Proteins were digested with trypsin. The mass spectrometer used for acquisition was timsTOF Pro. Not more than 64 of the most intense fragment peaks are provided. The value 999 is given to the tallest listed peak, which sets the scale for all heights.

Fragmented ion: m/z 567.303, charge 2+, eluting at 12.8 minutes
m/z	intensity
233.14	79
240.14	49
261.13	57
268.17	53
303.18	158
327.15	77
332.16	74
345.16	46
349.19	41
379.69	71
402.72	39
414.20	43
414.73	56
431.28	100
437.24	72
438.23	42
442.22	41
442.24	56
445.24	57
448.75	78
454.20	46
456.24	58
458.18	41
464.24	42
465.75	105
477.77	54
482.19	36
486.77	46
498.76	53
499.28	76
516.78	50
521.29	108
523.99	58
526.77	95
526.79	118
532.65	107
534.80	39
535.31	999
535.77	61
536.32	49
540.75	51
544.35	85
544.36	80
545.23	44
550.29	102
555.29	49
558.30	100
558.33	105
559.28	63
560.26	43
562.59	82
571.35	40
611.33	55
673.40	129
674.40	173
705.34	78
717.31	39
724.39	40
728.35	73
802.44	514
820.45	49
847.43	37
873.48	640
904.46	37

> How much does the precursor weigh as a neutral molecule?
Result 1132.591 Da; calc: (m/z − 1.00728) × 2.

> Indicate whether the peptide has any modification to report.
Yes, specifically oxidation on M1.

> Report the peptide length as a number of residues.
9 amino acid residues.

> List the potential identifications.
M(+15.99)LAEELKQR
Reliability: 99%

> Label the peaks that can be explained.
233.14 -> a2, 261.13 -> b2, 303.18 -> y2, 332.16 -> b3, 431.28 -> y3, 437.24 -> y7^2, 535.31 -> precursor-CH4SO^2, 544.36 -> y4, 558.30 -> precursor-H2O^2, 673.40 -> y5, 802.44 -> y6, 873.48 -> y7

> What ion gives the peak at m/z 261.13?
Identity of m/z 261.13: b2 - the first 2 residues (ML), charge 1+.

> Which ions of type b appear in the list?
b2 and b3.